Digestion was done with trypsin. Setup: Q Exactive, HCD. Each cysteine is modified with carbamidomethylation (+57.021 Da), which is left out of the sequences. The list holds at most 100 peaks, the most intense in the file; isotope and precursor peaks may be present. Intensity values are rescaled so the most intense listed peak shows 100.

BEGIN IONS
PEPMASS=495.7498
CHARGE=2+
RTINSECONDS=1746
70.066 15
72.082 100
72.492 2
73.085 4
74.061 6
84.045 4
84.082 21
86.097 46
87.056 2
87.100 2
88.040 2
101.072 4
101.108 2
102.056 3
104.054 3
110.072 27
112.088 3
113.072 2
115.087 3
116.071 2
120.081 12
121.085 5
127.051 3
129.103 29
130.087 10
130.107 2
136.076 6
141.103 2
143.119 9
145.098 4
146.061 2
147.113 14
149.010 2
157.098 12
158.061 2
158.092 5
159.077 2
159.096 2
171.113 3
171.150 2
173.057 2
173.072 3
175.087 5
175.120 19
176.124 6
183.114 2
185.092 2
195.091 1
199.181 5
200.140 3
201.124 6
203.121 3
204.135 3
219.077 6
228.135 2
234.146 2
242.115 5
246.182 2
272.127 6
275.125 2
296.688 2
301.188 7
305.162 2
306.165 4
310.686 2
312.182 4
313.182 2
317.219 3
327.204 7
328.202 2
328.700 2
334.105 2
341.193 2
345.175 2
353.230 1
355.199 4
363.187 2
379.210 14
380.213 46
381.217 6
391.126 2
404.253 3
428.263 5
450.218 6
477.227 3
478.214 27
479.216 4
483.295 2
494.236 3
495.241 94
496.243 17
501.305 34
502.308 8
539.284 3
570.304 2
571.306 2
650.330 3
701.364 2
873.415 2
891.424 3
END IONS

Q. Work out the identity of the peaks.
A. 72.082 [immonium V], 86.097 [immonium L/I], 501.305 [y5], 129.103 [a2], 84.082 [immonium K-NH3], 70.066 [immonium P], 147.113 [y1], 157.098 [b2], 130.087 [y1-NH3], 143.119 [internal GI-CO], 502.308 [y5 M+1], 272.127 [b3], 242.115 [internal PSG], 355.199 [internal PSGI], 73.085 [immonium V M+1], 404.253 [y4], 317.219 [y3], 891.424 [y8], 171.113 [internal GI], 873.415 [y8-H2O], 87.100 [immonium L/I M+1], 130.107 [a2 M+1], 185.092 [internal PS], 173.057 [internal GD], 88.040 [immonium D], 701.364 [y6-H2O], 334.105 [internal DW(diox)], 391.126 [internal GDW(diox)], 483.295 [y5-H2O], 101.108 [immonium K]

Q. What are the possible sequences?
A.
* VGDW(diox)PSGIK, fairly confident

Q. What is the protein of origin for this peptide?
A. Hydrazine synthase subunit beta (kuste2859, Q1Q0T4, Kuenenia stuttgartiensis), residues 129 to 137 (not unique: other genes encoding it, 2).